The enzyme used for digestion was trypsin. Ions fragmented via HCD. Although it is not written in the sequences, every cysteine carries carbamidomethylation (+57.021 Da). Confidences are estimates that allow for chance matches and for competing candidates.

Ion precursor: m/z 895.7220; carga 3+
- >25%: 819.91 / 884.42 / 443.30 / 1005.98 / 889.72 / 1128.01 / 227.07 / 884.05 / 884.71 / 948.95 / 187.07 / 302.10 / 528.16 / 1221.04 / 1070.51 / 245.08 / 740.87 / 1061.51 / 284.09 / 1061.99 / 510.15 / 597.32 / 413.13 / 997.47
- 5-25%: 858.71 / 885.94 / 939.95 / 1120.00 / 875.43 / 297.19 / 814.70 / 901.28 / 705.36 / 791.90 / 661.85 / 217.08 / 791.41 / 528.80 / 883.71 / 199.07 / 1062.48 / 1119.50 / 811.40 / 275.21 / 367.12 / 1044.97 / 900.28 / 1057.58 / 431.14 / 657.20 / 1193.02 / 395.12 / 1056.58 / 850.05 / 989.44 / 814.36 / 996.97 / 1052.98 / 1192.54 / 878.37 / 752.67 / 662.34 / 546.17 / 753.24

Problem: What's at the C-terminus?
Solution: Lysine, written K.

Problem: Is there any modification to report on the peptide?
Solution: None.

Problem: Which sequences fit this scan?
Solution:
#1 EDGEDENEEGTASEHGGQNKEPAKK - 0.99

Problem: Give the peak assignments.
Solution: y16^2+ = 819.91, y4 = 443.30, y19^2+ = 1005.98, precursor-H2O^3+ = 889.72, y21^2+ = 1128.01, b2-H2O = 227.07, y18^2+ = 948.95, int(GE) = 187.07, b3 = 302.10, b5-H2O = 528.16, y23^2+ = 1221.04, y20^2+ = 1070.51, b2 = 245.08, y14^2+ = 740.87, b3-H2O = 284.09, y20-NH3^2+ = 1061.99, y11^2+ = 597.32, b4-H2O = 413.13, y19-NH3^2+ = 997.47, y18-H2O^2+ = 939.95, y21-NH3^2+ 13C = 1120.00, y17-H2O^2+ = 875.43, int(PAK) = 297.19, y23^3+ 13C = 814.70, b8-NH3 = 901.28, y13^2+ = 705.36, y12^2+ = 661.85, a2 = 217.08, y15^2+ = 791.41, y10^2+ = 528.80, y21-NH3^2+ = 1119.50, y16-NH3^2+ = 811.40, y2 = 275.21, b8-H2O = 900.28, y10 13C = 1057.58, b4 = 431.14, b6-H2O = 657.20, y10 = 1056.58, y23^3+ = 814.36, y19-H2O^2+ = 996.97, y22^2+ = 1192.54, b5 = 546.17